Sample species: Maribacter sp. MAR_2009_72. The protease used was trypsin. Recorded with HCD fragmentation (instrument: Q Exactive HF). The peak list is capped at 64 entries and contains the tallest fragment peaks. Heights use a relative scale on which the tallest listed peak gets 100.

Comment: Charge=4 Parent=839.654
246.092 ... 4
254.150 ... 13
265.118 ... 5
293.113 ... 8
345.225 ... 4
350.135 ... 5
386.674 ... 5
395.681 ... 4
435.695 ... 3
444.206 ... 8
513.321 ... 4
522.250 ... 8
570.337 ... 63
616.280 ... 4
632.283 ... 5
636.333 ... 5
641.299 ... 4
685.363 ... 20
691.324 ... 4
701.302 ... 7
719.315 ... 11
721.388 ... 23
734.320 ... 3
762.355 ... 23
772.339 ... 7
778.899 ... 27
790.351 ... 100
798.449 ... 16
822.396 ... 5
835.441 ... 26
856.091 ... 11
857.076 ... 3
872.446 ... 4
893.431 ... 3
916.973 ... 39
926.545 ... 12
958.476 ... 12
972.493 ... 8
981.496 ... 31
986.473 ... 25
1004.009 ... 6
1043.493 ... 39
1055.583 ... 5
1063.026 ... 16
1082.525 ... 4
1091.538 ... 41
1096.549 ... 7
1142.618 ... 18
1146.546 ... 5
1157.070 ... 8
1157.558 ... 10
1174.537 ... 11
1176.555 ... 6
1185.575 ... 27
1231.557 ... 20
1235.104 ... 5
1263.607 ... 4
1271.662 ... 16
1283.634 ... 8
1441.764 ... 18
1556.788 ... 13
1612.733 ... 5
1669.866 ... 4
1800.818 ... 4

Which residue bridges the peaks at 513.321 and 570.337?
The spacing comes out at 57.016. That corresponds to glycine (G), residue mass 57.021.

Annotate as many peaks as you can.
246.092 [int(NM)], 254.150 [int(PVG)], 265.118 [int(YE-28)], 293.113 [int(YE)], 345.225 [y3], 350.135 [int(GYE)], 386.674 [b7-18^2+], 395.681 [b7^2+], 435.695 [b8-17^2+], 444.206 [b8^2+], 513.321 [y5], 522.250 [b10^2+], 570.337 [y6], 616.280 [b12^2+], 632.283 [b5], 636.333 [y12^2+], 685.363 [y7], 691.324 [a6], 701.302 [b6-18], 719.315 [b6], 721.388 [y14^2+], 762.355 [a7], 772.339 [b7-18], 778.899 [y15^2+], 790.351 [b7], 798.449 [y8], 835.441 [y16^2+], 856.091 [y24^3+], 916.973 [y17^2+], 926.545 [y9], 958.476 [a9], 972.493 [y18-18^2+], 981.496 [y18^2+], 986.473 [b9], 1043.493 [b10], 1055.583 [y10], 1063.026 [y19^2+], 1082.525 [y20-18^2+], 1091.538 [y20^2+], 1142.618 [y11], 1146.546 [a11], 1174.537 [b11], 1176.555 [y22-18^2+], 1185.575 [y22^2+], 1231.557 [b12], 1235.104 [y23^2+], 1271.662 [y12], 1283.634 [y24^2+], 1441.764 [y14], 1556.788 [y15], 1669.866 [y16]

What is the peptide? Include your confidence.
TRENMSAPVGMGYEYLDGLESEKIDGPAGLR (99%)

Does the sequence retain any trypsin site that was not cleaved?
2, after R2 and K23.

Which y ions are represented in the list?
y3, y5, y6, y7, y8, y9, y10, y11, y12, y14, y15, y16, y17, y18, y19, y20, y22, y23 and y24.